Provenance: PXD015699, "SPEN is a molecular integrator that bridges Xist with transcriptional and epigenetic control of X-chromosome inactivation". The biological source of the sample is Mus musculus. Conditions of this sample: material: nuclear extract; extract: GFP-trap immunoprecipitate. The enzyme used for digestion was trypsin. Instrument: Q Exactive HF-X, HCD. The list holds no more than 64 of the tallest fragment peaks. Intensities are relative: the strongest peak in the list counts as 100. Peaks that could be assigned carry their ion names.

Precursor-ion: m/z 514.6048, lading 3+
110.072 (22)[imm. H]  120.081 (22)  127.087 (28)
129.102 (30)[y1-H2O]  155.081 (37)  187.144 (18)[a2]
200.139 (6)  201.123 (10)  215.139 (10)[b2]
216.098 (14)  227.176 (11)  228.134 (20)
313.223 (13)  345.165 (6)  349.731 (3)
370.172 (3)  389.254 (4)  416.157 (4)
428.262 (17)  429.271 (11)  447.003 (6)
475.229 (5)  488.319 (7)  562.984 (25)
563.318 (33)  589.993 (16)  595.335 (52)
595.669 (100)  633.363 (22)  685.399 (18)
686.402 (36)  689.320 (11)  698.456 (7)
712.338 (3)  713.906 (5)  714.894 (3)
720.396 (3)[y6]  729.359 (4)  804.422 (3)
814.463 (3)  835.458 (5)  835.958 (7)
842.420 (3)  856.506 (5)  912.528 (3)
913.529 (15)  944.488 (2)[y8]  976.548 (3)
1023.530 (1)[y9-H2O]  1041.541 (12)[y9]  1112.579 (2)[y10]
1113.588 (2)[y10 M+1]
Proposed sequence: LTNTAPSHLMDLTK
Confidence in the match: 0.90
Mods: none | Bond coverage: 5 of 13 | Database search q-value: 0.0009 | Observed mass: 1540.793 Da | Stretches of unproven order: L1-T2, N3-T4, S7-H8, L9-K14
Probably co-isolated: LSLLHYDPIVNKK [z=3] - 201.123: b2; 389.254: y3; 488.319: y4; 698.456: y6; 976.548: y8